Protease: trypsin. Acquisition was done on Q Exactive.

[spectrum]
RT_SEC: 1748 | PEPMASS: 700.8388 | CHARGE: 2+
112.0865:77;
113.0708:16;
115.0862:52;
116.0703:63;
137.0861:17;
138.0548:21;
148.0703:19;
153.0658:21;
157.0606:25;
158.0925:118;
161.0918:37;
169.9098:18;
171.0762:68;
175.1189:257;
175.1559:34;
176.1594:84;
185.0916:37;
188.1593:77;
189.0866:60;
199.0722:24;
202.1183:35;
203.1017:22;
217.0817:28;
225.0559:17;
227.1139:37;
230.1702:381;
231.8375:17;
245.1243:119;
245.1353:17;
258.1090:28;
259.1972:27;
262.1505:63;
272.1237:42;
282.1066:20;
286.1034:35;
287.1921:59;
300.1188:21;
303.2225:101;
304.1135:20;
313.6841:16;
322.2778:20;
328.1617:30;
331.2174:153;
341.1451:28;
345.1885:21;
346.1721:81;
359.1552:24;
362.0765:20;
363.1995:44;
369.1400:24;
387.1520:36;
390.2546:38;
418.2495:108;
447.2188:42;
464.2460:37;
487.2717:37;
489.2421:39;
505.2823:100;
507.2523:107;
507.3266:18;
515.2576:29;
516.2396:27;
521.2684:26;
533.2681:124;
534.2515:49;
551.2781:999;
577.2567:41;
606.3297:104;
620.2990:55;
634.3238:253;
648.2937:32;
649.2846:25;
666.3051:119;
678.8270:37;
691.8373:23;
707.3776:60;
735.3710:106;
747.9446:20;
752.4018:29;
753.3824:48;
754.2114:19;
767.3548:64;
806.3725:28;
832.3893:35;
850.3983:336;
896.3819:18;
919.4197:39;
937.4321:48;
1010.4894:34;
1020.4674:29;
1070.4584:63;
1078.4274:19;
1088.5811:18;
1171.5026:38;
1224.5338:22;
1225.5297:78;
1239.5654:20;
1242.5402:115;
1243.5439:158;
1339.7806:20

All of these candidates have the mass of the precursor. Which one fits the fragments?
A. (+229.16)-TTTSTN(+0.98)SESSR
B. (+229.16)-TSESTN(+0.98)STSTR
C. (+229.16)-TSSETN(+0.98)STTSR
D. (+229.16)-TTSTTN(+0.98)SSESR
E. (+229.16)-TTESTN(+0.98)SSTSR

C, namely (+229.16)-TSSETN(+0.98)STTSR.

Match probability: 99%
Fragment matches: [(551.2781, "y(5)"), (230.1702, "whole tag"), (850.3983, "b(6)"), (175.1189, "y(1)"), (634.3238, "b(4)"), (331.2174, "b(1)"), (533.2681, "y(5)-H2O"), (666.3051, "y(6)"), (245.1243, "y(2)-NH3"), (158.0925, "y(1)-NH3"), (418.2495, "b(2)"), (735.3710, "b(5)"), (606.3297, "a(4)"), (303.2225, "a(1)"), (505.2823, "b(3)"), (346.1721, "y(3)-NH3"), (112.0865, "immonium R-NH3"), (171.0762, "internal ST-H2O"), (767.3548, "y(7)"), (262.1505, "y(2)"), (1070.4584, "y(10)"), (707.3776, "a(5)"), (189.0866, "internal ST"), (534.2515, "y(5)-NH3"), (937.4321, "b(7)"), (363.1995, "y(3)"), (447.2188, "y(4)-NH3"), (919.4197, "b(7)-H2O"), (390.2546, "a(2)"), (464.2460, "y(4)"), (185.0916, "internal TT-H2O"), (487.2717, "b(3)-H2O"), (161.0918, "internal ST-CO"), (832.3893, "b(6)-H2O"), (286.1034, "internal SSE-H2O"), (648.2937, "y(6)-H2O"), (1020.4674, "b(8)-H2O"), (217.0817, "internal SE"), (649.2846, "y(6)-NH3"), (199.0722, "internal SE-H2O"), (691.8373, "precursor-H2O++"), (203.1017, "internal TT"), (345.1885, "y(3)-H2O"), (304.1135, "internal SSE")]